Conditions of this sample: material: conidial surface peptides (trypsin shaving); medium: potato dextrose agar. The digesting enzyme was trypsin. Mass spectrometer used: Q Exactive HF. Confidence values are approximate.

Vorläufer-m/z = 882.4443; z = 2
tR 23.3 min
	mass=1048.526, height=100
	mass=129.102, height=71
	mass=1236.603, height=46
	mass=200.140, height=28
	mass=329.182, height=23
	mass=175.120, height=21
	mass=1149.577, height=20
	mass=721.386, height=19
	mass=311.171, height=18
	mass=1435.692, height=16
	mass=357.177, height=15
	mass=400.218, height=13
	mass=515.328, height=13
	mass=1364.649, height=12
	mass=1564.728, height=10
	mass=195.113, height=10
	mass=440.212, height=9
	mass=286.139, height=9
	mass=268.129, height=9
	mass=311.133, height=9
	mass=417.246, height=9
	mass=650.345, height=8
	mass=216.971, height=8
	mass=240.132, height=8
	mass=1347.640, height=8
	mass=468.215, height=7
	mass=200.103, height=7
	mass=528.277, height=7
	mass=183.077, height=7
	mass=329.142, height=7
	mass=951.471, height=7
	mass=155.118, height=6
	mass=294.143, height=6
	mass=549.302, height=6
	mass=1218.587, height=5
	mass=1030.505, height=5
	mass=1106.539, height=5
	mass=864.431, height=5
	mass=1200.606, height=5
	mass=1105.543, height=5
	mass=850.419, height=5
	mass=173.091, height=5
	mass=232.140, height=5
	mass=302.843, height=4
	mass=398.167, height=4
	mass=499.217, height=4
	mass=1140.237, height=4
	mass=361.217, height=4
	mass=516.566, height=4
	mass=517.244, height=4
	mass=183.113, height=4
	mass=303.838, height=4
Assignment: AKEAQSTPTEATTSSVR (secure, 99%)
Elemental formula: C71H122N22O30
Calculated monoisotopic mass: 1762.8697 Da
Explained intensity: 66%
Backbone bonds with an ion: 13 of 16
Observed mass: 1762.874 Da
Fragment matches: internal AT (173.091), y1+ (175.120), b2-NH3+ (183.113), internal AQ (200.103), b2+ (200.140), internal STP-H2O (268.129), internal STP (286.139), internal EAQ-H2O (311.133), b3-H2O+ (311.171), internal EAQ (329.142), b3+ (329.182), y3+ (361.217), b4+ (400.218), b5+ (528.277), y5+ (549.302), y6+ (650.345), y7+ (721.386), y8+ (850.419), y9+ (951.471), y10-H2O+ (1030.505), y10+ (1048.526), y11+ (1149.577), y12-H2O+ (1218.587), y12+ (1236.603), y13-NH3+ (1347.640), y13+ (1364.649), y14+ (1435.692), y15+ (1564.728)